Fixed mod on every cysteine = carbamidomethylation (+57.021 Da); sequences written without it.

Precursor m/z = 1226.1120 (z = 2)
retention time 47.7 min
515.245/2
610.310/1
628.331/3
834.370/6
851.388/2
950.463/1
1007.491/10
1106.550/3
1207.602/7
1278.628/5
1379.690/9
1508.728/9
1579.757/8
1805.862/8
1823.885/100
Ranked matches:
  VATENIPFAETATVGVW(diox)INSGSR (confidence 80%)
Matched peaks: b5 at 515.25 | b6-H2O at 610.31 | b6 at 628.33 | y7-NH3 at 834.37 | y7 at 851.39 | y8 at 950.46 | y9 at 1007.49 | y10 at 1106.55 | y11 at 1207.60 | y12 at 1278.63 | y13 at 1379.69 | y14 at 1508.73 | y15 at 1579.76 | y17-H2O at 1805.86 | y17 at 1823.89

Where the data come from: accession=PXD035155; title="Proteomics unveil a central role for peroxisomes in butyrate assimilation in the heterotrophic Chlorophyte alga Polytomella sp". Material from Polytomella sp. SAG 198.80 was analysed. Recorded for this sample: strain: SAG 198.80; material: cells; medium: HAP medium with acetate (1 gC/L); time: exponential growth phase. Digest: trypsin. Instrument used: Q Exactive HF.